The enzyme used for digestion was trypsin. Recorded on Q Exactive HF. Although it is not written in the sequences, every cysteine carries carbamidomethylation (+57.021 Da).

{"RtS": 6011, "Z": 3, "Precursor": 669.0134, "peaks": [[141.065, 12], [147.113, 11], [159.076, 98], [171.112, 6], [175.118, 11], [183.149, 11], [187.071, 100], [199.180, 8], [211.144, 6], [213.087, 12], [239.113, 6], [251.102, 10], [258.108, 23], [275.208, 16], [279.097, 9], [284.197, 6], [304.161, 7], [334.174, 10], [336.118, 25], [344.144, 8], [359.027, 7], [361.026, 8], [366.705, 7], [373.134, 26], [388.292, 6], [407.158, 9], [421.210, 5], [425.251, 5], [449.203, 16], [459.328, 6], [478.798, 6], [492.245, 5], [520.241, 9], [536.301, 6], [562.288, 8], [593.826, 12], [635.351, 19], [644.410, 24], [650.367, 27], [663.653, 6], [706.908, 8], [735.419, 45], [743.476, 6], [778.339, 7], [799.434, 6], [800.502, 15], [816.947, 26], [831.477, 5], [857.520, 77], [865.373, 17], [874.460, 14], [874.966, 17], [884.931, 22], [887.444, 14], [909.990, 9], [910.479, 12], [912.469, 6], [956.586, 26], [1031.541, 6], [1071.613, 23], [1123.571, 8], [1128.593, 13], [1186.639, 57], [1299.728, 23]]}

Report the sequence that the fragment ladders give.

The precursor sits at m/z 669.0134 with charge 3+, so the neutral mass is 2004.018 Da.

Take water plus a proton (19.018) as the start and read the y series from the C-terminus:
y1 147.113: +128.095 = K
y2 275.208: +128.095 = K
y3 388.292: +113.084 = L/I
y4 459.328: +71.036 = A
y6 644.410: +185.082 = perhaps A + N, or G + Q (order unknown)
y7 743.476: +99.066 = V
y8 800.502: +57.026 = G
y9 857.520: +57.018 = G
y10 956.586: +99.066 = V
y11 1071.613: +115.027 = D
y12 1186.639: +115.026 = D
y13 1299.728: +113.089 = L/I
Difference between MH+ and the last y ion: 705.30 = a stretch that the mass alone does not identify

b ions: N-terminus first, starting mass one proton (1.007):
b? 187.071: +186.064 = perhaps W, or A + D, or E + G (order unknown)
b? 258.108: +71.037 = A
b? 373.134: +115.026 = D

b 373.134 plus y 1299.728 differs from the neutral mass plus two protons by 333.17 = a stretch that the mass alone does not identify

Result: <186.064>AD<333.17>LDDVGGV<185.082>ALKK, incomplete where a mass is shown. Any L could be I.

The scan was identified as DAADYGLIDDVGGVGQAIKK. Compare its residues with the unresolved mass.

186.064: DA, 186.064 by calculation
333.17: YGL, 333.169 by calculation
185.082: GQ, 185.080 by calculation
The peptide's calculated mass is 2004.016 Da.

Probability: 0.99
What each peak is:
147.11: y1
275.21: y2
388.29: y3
459.33: y4
644.41: y6
743.48: y7
800.50: y8
857.52: y9
956.59: y10
478.80: y10^2+
1071.61: y11
1186.64: y12
593.83: y12^2+
1299.73: y13
650.37: y13^2+
706.91: y14^2+
735.42: y15^2+
816.95: y16^2+
874.46: y17^2+
909.99: y18^2+
187.07: b2
258.11: b3
373.13: b4
159.08: a2
171.11: GL internal
251.10: DY-CO internal
279.10: DY internal
284.20: GLI internal
334.17: YGL internal
336.12: DYG internal
344.14: IDD internal
407.16: ADYG internal
449.20: DYGL internal
874.97: y17^2+ M+1